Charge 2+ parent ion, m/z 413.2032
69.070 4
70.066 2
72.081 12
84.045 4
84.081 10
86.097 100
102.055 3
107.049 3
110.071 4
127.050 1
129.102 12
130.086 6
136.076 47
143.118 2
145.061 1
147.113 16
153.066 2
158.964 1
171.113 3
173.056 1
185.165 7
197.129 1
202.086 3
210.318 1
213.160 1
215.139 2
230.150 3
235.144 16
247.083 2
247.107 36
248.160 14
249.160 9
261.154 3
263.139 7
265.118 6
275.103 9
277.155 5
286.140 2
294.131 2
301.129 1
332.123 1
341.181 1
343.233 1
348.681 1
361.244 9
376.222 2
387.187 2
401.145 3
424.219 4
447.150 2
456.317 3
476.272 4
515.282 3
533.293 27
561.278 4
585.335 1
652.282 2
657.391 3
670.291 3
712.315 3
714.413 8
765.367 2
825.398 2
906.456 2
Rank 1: EYGDLTK
Probability: 0.99
Modifications: none
Chemical formula: C36H56N8O14
Precursor mass error: +0.3 ppm
Bond coverage: 6 of 6
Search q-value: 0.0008
Source protein: Peptide/opine/nickel ABC uptake transporter, substrate-binding protein (NVIE_016160, A0A060HK31)
Taxon: Nitrososphaera viennensis
Order not fixed by the main ion series: none
Assignments: {"imm. E-H2O": 84.045, "imm. K-NH3": 84.081, "imm. L/I": 86.097, "a1": 102.055, "y1-H2O": 129.102, "y1-NH3": 130.086, "imm. Y": 136.076, "int GD-CO": 145.061, "y1": 147.113, "int GD": 173.056, "int LT-H2O": 197.129, "int LT": 215.139, "y2-H2O": 230.150, "y2": 248.160, "a2": 265.118, "b2-H2O": 275.103, "int GDL": 286.140, "b3-H2O": 332.123, "y3-H2O": 343.233, "y6++": 348.681, "y3": 361.244, "int GDLT": 387.187, "b4-H2O": 447.150, "y4": 476.272, "y5-H2O": 515.282, "y5": 533.293, "precursor": 825.398}

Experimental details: Organism of origin: Nitrososphaera viennensis EN76. Sample conditions: strain: EN76; material: membrane fraction; medium: freshwater medium with ammonium chloride and pyruvate; setting: continuous bioreactor culture; extract: n-dodecyl-beta-D-maltoside solubilised membrane proteins, gel bands. Digestion protease: trypsin. These spectra were measured on Q Exactive HF. Fragment m/z values are singly charged equivalents where a charge could be assigned, and as recorded otherwise.